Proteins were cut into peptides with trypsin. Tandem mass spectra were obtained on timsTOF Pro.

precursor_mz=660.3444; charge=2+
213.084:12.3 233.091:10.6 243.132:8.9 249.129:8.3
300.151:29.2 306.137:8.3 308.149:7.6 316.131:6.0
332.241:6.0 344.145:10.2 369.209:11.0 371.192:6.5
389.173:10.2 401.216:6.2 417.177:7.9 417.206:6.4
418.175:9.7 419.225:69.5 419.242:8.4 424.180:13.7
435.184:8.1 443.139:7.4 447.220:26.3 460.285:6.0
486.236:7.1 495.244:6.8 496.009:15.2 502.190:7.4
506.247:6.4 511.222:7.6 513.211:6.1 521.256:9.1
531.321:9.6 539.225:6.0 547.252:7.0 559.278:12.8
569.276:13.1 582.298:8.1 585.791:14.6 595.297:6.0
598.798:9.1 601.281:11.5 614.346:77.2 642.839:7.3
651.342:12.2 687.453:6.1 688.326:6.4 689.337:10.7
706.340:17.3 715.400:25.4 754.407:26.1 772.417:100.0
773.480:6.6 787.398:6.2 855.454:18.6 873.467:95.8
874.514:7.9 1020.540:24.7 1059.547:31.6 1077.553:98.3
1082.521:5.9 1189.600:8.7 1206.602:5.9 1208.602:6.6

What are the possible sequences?
1. IQ(+0.98)GFTGTPDAIAK - 0.98

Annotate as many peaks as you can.
213.08 -> internal-PD | 243.13 -> b2 | 300.15 -> b3 | 371.19 -> internal-DAIA | 419.23 -> a4 | 435.18 -> internal-Q(+0.98)GFT | 447.22 -> b4 | 595.30 -> y12-NH3^2+ | 614.35 -> y6 | 651.34 -> prec-H2O^2+ | 688.33 -> b7-H2O | 706.34 -> b7 | 715.40 -> y7 | 754.41 -> y8-H2O | 772.42 -> y8 | 855.45 -> y9-H2O | 873.47 -> y9 | 1020.54 -> y10 | 1059.55 -> y11-H2O | 1077.55 -> y11 | 1206.60 -> y12

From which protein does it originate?
SCO1/SenC family protein (CCNA_03618, A0A0H3CC20), residues 120 to 132.